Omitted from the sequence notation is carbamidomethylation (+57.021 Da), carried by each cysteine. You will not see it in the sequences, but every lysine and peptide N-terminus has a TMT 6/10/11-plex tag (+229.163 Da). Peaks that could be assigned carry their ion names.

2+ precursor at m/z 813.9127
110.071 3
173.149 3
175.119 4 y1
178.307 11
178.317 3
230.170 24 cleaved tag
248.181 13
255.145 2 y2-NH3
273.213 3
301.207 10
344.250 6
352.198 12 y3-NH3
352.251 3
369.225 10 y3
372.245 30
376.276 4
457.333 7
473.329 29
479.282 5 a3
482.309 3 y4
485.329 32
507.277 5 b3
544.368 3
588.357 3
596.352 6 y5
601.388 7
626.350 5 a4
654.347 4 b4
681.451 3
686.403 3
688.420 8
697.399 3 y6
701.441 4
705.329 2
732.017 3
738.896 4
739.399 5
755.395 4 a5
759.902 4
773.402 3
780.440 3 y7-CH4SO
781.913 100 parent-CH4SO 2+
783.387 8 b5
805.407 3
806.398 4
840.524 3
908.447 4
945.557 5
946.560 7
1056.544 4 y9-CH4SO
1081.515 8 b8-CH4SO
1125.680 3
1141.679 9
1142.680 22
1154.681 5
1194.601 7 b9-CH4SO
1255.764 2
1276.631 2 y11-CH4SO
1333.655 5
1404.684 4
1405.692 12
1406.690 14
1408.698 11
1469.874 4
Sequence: GGYFEM(+15.99)TNLPPR
Confidence in the match: low, 60%
Alternatives: GGYFEM(+15.99)TNIPPR (very low, 25%)
Neutral mass: 1625.811 Da
Probable co-eluting peptide: AALPVGTVSGAPK, charge 2, m/z 813.50; its peaks: b2 = 372.245; y1 = 376.276; y2 = 473.329; b3 = 485.329; y3 = 544.368; y4 = 601.388; b5 = 681.451; y5 = 688.420; y8 = 945.557; y10 = 1141.679

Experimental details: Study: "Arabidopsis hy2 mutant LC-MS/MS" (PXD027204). Sample species: Arabidopsis thaliana. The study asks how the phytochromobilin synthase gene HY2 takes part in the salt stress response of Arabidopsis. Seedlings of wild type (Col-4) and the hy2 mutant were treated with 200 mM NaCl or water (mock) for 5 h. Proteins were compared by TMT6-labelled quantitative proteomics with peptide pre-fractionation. Experimental condition: strain: Col-4; material: seedlings; genotype: wild type; medium: half-strength Murashige and Skoog, 1% sucrose, agar; fraction: 5. Peptides were produced with trypsin as the protease. Mass spectrometer: Orbitrap Fusion Lumos. Fragmentation method: HCD.